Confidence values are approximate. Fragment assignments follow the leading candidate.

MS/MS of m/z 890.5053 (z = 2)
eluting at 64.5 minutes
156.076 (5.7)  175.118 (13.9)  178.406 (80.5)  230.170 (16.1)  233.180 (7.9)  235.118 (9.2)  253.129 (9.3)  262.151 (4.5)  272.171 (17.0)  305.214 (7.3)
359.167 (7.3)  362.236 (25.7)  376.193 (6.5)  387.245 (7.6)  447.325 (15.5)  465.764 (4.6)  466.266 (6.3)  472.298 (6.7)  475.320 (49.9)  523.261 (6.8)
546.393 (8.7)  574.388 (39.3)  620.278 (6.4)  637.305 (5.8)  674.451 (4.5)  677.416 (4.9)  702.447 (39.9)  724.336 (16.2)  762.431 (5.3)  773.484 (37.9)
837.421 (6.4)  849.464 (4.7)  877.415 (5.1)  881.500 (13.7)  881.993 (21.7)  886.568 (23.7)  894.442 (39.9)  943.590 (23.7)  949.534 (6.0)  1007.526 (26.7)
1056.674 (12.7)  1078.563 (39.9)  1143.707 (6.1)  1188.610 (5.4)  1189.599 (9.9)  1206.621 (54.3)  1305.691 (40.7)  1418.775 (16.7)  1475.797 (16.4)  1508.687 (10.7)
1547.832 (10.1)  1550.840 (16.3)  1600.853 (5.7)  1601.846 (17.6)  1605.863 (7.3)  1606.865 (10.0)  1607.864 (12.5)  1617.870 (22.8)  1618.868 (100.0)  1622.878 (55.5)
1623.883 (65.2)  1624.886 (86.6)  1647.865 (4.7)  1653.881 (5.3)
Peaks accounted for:
ion	m/z
y1+ +R	175.118
y2+ +S	262.151
y3+ +N	376.193
y4+ +F	523.261
y5+ +N	637.305
y6+ +S	724.336
y7+ +L	837.421
y8+ +G	894.442
y9+ +L	1007.526
y10+ +A	1078.563
y11+ +Q	1206.621
y12+ +V	1305.691
y13+ +L	1418.775
b1+ +(tmtpro)-G	362.236
b2+ +L	475.320
b3+ +V	574.388
b4+ +Q	702.447
b5+ +A	773.484
b6+ +L	886.568
b7+ +G	943.590
b8+ +L	1056.674
b9+ +S	1143.707
y3-NH3+	359.167
y5-NH3+	620.278
y8-NH3+	877.415
y11-H2O+	1188.610
y11-NH3+	1189.599
a2+	447.325
a3+	546.393
a4+	674.451
prec-H2O++	881.500
prec-NH3++	881.993
cleaved tag	305.214
Best hit: (tmtpro)-GLVQALGLSNFNSR - very high, 99%
Mods: a TMTpro tag on the N-terminus
Theoretical neutral mass: 1778.9964 Da
Precursor error: -0.2 ppm
From protein: Aldo-keto reductase family 1 member A1 (AKR1A1, P14550)
Location: 154-167
Species: Homo sapiens
Order taken from the database: none

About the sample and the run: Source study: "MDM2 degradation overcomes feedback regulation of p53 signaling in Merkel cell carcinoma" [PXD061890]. Organism of origin: Homo sapiens. Protein cleavage by trypsin. The peptide ions were fragmented by HCD; the mass spectrometer was Orbitrap Fusion Lumos.